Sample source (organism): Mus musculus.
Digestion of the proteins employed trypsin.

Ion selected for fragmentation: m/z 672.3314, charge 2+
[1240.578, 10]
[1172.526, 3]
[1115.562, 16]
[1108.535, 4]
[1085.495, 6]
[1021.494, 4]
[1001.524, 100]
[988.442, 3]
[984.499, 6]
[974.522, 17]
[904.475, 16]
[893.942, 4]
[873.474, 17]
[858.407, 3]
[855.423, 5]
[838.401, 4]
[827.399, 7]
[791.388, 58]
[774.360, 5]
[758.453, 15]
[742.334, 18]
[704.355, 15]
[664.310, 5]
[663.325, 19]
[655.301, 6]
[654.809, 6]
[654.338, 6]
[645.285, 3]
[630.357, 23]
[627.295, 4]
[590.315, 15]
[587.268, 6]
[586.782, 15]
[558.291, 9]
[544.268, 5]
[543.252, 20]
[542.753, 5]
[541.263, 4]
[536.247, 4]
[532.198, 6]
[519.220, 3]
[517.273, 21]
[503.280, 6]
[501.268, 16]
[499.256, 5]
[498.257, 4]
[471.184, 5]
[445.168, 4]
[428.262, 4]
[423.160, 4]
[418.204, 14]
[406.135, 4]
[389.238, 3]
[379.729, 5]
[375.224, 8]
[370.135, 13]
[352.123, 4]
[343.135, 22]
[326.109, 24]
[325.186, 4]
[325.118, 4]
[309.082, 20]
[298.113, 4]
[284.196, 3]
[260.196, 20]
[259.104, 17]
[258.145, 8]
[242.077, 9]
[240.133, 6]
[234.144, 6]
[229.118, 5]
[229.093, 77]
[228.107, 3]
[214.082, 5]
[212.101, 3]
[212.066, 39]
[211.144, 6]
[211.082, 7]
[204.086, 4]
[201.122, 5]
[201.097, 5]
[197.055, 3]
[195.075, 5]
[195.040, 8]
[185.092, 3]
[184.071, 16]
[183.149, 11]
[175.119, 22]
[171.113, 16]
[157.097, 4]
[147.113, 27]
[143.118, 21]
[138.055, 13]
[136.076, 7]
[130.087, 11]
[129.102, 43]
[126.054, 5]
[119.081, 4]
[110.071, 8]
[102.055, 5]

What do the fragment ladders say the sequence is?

With a charge of 2+, the precursor at m/z 672.3314 amounts to 1342.648 Da as a neutral molecule.

y fragments, read from the C-terminus, starting with one water and one proton (19.018):
y1 147.113: +128.095 = K
y2 260.196: +113.083 = L/I
y3 375.224: +115.028 = D
y4 503.280: +128.056 = Q
y5 590.315: +87.035 = S
y6 704.355: +114.040 = N
y7 791.388: +87.033 = S
y8 904.475: +113.087 = L/I
y9 1001.524: +97.049 = P
y10 1115.562: +114.038 = N
MH+ minus the last y ion: 228.09 = a gap, perhaps D + L/I, or E + V, or M + P, or N + N

b ions: N-terminus first, starting mass one proton (1.007):
b2 229.093: +228.086 = a gap, perhaps M + P, or N + N
b3 343.135: +114.042 = N

These singly charged ions give only part of the sequence: <228.086>NPLSNSQDLK. L stands for leucine or isoleucine, which have the same mass.

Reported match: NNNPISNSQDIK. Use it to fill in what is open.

NN weighs 228.086, for the gap of 228.086.
Calculated mass 1342.648 Da; observed 1342.648 Da.

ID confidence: 99%
Annotated peaks:
- y1, 147.11
- y2, 260.20
- y3, 375.22
- y4, 503.28
- y5, 590.32
- y6, 704.36
- y7, 791.39
- y8, 904.48
- y9, 1001.52
- y9++, 501.27
- y10, 1115.56
- y10++, 558.29
- b2, 229.09
- b3, 343.14
- y1-H2O, 129.10
- y1-NH3, 130.09
- y7-NH3, 774.36
- y9-NH3, 984.50
- b2-H2O, 211.08
- b2-NH3, 212.07
- b3-NH3, 326.11
- b4-NH3, 423.16
- b5-NH3, 536.25
- a2, 201.10
- p-H2O++, 663.33
- PI-CO internal, 183.15
- IS internal, 201.12
- PI internal, 211.14
- NP internal, 212.10
- DI internal, 229.12
- NPI internal, 325.19
- NSQD internal, 445.17